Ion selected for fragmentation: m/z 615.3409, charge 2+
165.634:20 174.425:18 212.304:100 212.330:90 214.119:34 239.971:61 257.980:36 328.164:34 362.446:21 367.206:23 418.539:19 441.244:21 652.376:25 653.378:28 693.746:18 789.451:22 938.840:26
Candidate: VNNIHPAVHTK (90%)
Chemical formula: C54H88N18O15
Precursor mass error: -0.3 ppm
Observed mass: 1228.667 Da
Residues whose order the peaks leave open: V1-N2, P6-K11
Peak labels:
* 214.12 = b2
* 328.16 = b3
* 367.21 = y3-H2O
* 441.24 = b4
* 652.38 = y6
* 789.45 = y7

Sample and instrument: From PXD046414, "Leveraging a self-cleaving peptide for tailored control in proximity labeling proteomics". Organism of origin: Homo sapiens. Experimental condition: material: cells; extract: streptavidin pull-down of biotinylated proteins. Digestion enzyme: trypsin. Instrument of acquisition: Q Exactive HF. Multiply charged fragments may be listed at their singly charged m/z, since the data were charge-deconvoluted.